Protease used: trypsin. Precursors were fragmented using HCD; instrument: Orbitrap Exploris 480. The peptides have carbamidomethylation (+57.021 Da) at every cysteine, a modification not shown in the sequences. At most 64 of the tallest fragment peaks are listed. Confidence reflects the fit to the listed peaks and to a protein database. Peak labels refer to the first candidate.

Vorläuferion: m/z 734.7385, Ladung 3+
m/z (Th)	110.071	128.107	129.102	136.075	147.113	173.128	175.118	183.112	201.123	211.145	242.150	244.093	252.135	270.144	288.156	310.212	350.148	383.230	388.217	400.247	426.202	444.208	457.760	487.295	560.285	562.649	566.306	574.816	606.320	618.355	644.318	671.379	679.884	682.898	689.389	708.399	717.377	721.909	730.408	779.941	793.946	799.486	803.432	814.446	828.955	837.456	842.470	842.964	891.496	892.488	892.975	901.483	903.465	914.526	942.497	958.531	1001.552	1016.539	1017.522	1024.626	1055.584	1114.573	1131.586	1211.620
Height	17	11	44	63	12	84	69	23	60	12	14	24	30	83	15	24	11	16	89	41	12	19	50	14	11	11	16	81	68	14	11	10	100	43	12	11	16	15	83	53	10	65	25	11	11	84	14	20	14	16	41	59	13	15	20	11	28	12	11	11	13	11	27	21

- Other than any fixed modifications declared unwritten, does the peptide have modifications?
  Yes; deamidation on N13.

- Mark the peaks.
  110.071: H immonium | 173.128: a2 | 175.118: y1 | 183.112: b2-H2O | 201.123: b2 | 211.145: int PI | 242.150: int IQ | 244.093: int QD | 270.144: b3-H2O | 288.156: b3 | 383.230: b4-H2O | 400.247: y7(2+) | 444.208: int SIQD | 457.760: y8(2+) | 487.295: y4 | 560.285: int PIPHN[Deamidated] | 566.306: y10-NH3(2+) | 574.816: y10(2+) | 644.318: b6 | 679.884: y12(2+) | 730.408: y13(2+) | 779.941: y14(2+) | 799.486: y7 | 837.456: y15(2+) | 892.975: y16-NH3(2+) | 901.483: y16(2+)

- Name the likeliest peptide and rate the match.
  VTSIQDVTPIPHN[Deamidated]GVRPSKR
Confidence in the match: 0.99